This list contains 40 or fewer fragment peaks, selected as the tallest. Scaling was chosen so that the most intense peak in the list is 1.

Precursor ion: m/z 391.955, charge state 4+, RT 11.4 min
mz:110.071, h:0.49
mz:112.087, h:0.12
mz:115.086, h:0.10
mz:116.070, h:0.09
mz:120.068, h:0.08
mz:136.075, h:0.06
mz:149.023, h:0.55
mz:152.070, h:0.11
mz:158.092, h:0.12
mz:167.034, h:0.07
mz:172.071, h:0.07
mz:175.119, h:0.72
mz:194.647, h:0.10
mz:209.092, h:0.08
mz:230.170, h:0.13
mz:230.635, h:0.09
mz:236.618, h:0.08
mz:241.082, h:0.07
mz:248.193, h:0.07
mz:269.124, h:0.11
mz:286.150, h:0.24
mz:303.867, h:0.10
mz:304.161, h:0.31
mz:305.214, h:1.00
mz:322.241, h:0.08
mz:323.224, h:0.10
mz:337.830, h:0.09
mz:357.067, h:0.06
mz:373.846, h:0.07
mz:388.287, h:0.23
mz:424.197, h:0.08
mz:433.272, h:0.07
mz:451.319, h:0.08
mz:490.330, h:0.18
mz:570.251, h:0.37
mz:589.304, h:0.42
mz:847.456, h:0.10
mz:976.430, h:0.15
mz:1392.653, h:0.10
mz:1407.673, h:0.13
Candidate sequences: {"[TMTpro]-QREEEERER": 0.99}
PTMs: a TMTpro tag on the N-terminus
Molecular formula: C56[13C]7H106N20[15N]2O24
Observed mass: 1563.791 Da
Order not fixed by the main ion series: none
Fragment ions:
mz:110.071, h:0.49, ann:?
mz:112.087, h:0.12, ann:imm(R-NH3)
mz:115.086, h:0.10, ann:?
mz:116.070, h:0.09, ann:?
mz:120.068, h:0.08, ann:?
mz:136.075, h:0.06, ann:?
mz:149.023, h:0.55, ann:?
mz:152.070, h:0.11, ann:?
mz:158.092, h:0.12, ann:y1-NH3
mz:167.034, h:0.07, ann:?
mz:172.071, h:0.07, ann:?
mz:175.119, h:0.72, ann:y1
mz:194.647, h:0.10, ann:?
mz:209.092, h:0.08, ann:?
mz:230.170, h:0.13, ann:?
mz:230.635, h:0.09, ann:y3²⁺
mz:236.618, h:0.08, ann:?
mz:241.082, h:0.07, ann:?
mz:248.193, h:0.07, ann:?
mz:269.124, h:0.11, ann:?
mz:286.150, h:0.24, ann:y2-H2O
mz:303.867, h:0.10, ann:?
mz:304.161, h:0.31, ann:y2
mz:305.214, h:1.00, ann:intact tag
mz:322.241, h:0.08, ann:?
mz:323.224, h:0.10, ann:?
mz:337.830, h:0.09, ann:?
mz:357.067, h:0.06, ann:?
mz:373.846, h:0.07, ann:?
mz:388.287, h:0.23, ann:?
mz:424.197, h:0.08, ann:y6²⁺
mz:433.272, h:0.07, ann:b1
mz:451.319, h:0.08, ann:?
mz:490.330, h:0.18, ann:?
mz:570.251, h:0.37, ann:?
mz:589.304, h:0.42, ann:y4
mz:847.456, h:0.10, ann:b4
mz:976.430, h:0.15, ann:y7
mz:1392.653, h:0.10, ann:?
mz:1407.673, h:0.13, ann:?

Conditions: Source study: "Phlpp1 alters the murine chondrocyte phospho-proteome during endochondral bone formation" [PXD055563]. The analysed material came from Mus musculus. The sample: material: chondrocytes; extract: total protein (unenriched); fraction: 03. Digestion was done with trypsin. Acquisition was done on Orbitrap Fusion Lumos.